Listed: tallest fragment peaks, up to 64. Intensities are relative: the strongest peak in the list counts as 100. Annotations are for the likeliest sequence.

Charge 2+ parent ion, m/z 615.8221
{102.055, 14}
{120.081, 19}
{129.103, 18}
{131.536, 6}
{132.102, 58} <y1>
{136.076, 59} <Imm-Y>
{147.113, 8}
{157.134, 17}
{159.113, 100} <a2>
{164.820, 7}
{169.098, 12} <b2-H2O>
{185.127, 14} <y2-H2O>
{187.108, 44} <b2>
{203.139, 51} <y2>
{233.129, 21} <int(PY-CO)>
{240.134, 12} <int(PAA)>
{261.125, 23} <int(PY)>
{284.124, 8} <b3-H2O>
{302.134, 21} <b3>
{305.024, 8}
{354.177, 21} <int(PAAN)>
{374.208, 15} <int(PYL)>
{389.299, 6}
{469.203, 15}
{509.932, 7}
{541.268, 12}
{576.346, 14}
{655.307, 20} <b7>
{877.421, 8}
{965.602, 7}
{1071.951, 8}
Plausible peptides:
- SVDPAANPYLAL 0.99
Chemical formula: C56H87N13O18
Theoretical neutral mass: 1229.6292 Da
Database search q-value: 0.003
Source protein: Glutamine synthetase (glnA, P12425)
Residues: 336-347
Measured neutral mass: 1229.630 Da
Specificity: one end was not made by the enzyme

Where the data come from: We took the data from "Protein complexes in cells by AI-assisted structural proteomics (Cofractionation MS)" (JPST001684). Species of origin: Bacillus subtilis subsp. subtilis str. 168. Enzymatic digestion was performed using trypsin. The instrument in this experiment was Q Exactive.